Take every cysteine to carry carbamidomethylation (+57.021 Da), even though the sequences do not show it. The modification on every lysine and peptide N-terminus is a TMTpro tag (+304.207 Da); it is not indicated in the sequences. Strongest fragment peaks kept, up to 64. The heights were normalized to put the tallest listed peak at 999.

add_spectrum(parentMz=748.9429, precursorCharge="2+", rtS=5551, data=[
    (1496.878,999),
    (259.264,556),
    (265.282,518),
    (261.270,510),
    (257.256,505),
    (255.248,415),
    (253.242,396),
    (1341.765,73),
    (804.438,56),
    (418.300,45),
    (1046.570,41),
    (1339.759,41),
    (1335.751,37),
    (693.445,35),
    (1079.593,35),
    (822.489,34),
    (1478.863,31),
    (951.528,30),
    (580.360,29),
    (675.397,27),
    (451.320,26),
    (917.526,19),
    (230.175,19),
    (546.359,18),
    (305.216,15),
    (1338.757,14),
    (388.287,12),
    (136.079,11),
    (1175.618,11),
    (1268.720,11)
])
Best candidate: LQEELEK
Reliability: probable
Mods: only the fixed ones
Calculated mass: 1495.8743 Da
Share of listed intensity explained: 31%
Fragment assignments: 451.320 [y1], 580.360 [y2], 693.445 [y3], 822.489 [y4], 951.528 [y5], 1079.593 [y6], 418.300 [b1], 546.359 [b2], 675.397 [b3], 804.438 [b4], 917.526 [b5], 1046.570 [b6], 1496.878 [precursor], 305.216 [whole tag]

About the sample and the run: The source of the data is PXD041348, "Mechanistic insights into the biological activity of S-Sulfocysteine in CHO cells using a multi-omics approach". Sample species: Cricetulus griseus. Sample conditions: run type: fraction series; strain: CHO-K1 GS; material: cells; extract: tryptic peptides, high pH reversed-phase fraction; fraction: fraction 2. Digestion protease: trypsin. Instrument | timsTOF Pro.